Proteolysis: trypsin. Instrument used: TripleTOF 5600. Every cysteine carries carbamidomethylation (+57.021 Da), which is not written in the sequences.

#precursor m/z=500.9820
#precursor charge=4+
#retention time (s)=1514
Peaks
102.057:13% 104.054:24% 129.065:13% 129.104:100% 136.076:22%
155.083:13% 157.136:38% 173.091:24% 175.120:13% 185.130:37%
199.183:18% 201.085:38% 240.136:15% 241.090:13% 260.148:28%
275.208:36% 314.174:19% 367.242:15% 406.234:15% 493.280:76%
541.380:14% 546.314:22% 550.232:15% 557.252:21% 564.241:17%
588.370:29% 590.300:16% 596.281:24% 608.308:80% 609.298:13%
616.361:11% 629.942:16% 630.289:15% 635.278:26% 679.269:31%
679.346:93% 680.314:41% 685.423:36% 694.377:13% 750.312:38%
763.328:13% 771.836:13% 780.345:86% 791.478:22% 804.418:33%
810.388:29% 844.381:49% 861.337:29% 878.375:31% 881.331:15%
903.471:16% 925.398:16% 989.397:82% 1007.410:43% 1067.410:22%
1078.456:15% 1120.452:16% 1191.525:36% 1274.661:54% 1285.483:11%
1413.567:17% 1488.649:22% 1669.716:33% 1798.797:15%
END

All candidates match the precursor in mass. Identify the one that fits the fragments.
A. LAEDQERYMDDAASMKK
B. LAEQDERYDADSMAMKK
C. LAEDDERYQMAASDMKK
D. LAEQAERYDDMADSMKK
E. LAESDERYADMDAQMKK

LAEQAERYDDMADSMKK, option D. In terms of matched b and y ions, the counts are 7 for A, 9 for B, 7 for C, 14 for D and 5 for E.

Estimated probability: 99%
Peak assignments:
275.21: y2
493.28: y4
608.31: y5
679.35: y6
810.39: y7
925.40: y8
680.31: y11^2
1488.65: y12
780.35: y13^2
844.38: y14^2
629.94: y16^3
185.13: b2
314.17: b3
1191.53: b10
129.10: y1-H2O
590.30: y5-H2O
771.84: y13-NH3^2
1669.72: y14-H2O
1798.80: y15-H2O
157.14: a2
564.24: internal-ERYD
104.05: imm. M
136.08: imm. Y